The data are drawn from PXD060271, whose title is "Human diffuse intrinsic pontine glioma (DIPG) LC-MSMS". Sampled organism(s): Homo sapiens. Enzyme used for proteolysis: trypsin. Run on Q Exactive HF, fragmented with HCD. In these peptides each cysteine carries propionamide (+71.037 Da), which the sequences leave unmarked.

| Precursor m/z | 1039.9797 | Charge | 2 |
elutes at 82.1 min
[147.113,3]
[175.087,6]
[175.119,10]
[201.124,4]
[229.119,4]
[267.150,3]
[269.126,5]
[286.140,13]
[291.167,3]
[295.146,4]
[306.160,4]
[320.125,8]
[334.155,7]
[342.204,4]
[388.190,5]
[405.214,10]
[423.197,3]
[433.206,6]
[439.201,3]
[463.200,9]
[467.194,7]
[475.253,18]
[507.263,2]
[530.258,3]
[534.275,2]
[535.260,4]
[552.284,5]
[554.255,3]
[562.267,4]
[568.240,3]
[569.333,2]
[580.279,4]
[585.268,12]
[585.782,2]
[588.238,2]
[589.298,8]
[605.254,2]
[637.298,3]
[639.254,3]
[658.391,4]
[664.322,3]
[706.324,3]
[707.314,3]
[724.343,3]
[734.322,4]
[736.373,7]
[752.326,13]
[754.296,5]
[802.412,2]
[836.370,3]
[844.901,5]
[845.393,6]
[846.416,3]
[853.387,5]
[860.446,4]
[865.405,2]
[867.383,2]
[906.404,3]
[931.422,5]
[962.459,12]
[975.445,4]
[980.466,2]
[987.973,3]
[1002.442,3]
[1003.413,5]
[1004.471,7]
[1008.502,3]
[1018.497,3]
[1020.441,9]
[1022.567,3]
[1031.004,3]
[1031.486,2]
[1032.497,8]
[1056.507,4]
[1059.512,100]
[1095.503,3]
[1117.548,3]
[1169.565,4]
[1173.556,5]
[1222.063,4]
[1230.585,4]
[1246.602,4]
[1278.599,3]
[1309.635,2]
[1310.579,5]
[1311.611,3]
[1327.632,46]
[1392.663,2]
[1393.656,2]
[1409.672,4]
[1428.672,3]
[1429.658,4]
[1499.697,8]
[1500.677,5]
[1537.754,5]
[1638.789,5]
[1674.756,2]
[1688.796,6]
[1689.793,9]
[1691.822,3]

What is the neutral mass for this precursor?
2077.945 Da, found by subtracting 1.00728 from the m/z and multiplying the difference by 2.

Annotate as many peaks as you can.
y1+ +K = 147.113, y3+ +GS = 291.167, y5+ +PS = 475.253, y6+ +N = 589.298, y7+ +F = 736.373, y8+ +E = 865.405, y9+ +P = 962.459, y10+ +P = 1059.512, y10++ = 530.258, y11+ +N = 1173.556, y12+ +G = 1230.585, y13+ +P = 1327.632, y13++ = 664.322, y15+ +GD = 1499.697, b3+ +LGD = 286.140, b4+ +F = 433.206, b5+ +F = 580.279, b6+ +G = 637.298, b7+ +D = 752.326, b9+ +PG = 906.404, b10+ +N = 1020.441, y13-H2O+ = 1309.635, b5-H2O+ = 562.267, b7-H2O+ = 734.322, b10-H2O+ = 1002.442, b10-NH3+ = 1003.413, a4+ = 405.214, a5+ = 552.284, int(FF-CO) = 267.150, int(PGN) = 269.126, int(FF) = 295.146, int(GDF) = 320.125, int(GDFF) = 467.194, int(PPEFN) = 585.268

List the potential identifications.
LGDFFGDPGNPPEFNPSGSK
Match probability: 99%

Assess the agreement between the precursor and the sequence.
The m/z should be 1039.9763 in theory, so the error is +3.2 ppm.

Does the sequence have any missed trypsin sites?
Count: 0.

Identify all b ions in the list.
b3, b4, b5, b6, b7, b9 and b10.